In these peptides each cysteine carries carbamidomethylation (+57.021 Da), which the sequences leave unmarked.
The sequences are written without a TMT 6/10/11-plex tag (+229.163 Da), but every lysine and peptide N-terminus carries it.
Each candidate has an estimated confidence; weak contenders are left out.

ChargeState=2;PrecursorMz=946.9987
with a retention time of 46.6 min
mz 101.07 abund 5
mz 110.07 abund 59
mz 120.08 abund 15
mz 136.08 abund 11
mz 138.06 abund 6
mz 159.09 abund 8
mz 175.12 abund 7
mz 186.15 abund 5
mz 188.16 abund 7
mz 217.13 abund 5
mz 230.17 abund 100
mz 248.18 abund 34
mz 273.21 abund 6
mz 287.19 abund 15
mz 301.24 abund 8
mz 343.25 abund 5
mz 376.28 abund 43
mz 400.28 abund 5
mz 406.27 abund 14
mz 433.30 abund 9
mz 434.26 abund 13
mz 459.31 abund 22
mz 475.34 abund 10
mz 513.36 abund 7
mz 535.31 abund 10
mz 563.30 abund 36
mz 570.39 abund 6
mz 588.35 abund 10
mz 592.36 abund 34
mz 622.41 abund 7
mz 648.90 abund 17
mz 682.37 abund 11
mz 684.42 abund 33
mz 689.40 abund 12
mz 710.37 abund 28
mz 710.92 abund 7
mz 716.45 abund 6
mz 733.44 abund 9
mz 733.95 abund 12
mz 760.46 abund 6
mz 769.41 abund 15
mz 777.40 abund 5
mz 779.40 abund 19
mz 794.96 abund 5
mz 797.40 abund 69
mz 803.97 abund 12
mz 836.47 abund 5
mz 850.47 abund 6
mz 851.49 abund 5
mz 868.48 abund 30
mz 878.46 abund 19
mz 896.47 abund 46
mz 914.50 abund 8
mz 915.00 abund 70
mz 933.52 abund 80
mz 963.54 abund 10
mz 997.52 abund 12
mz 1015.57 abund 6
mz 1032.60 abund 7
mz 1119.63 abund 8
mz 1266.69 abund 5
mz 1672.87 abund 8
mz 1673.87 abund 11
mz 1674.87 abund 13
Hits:
1. GFEFSVPFTEM[+15.9949]K [0.99]
PTMs: oxidation on M11 | Formula: C83[13C]8H135N15[15N]2O24S | Monoisotopic mass: 1891.9796 Da | Precursor mass error: +1.7 ppm | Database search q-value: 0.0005 | Source protein: Tenascin-X (TNXB, P22105) | Residues the ladder does not order: P7-M11
Peak labels:
230.17	whole tag
933.52	y6-CH4SO+
915.00	parent-CH4SO++
797.40	b5+
896.47	b6+
376.28	y1+
563.30	b3+
868.48	a6+
710.37	b4+
459.31	y2-CH4SO+
779.40	b5-H2O+
878.46	b6-H2O+
769.41	a5+
287.19	b1+
120.08	F immonium
406.27	a2+
434.26	b2+
997.52	y6+
689.40	y4-CH4SO+
682.37	a4+
535.31	a3+
588.35	y3-CH4SO+
1119.63	y8-CH4SO+
836.47	y5-CH4SO+
1266.69	y9-CH4SO+

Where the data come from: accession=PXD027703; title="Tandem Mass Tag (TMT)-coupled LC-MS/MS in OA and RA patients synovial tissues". The sample originates from Homo sapiens. Experimental condition: run type: fraction series; material: synovial tissue; mixed groups: rheumatoid arthritis pools and osteoarthritis pools; extract: high pH reversed-phase peptide fraction. Peptides were generated by digestion with trypsin. Precursors were fragmented using HCD; instrument: Q Exactive.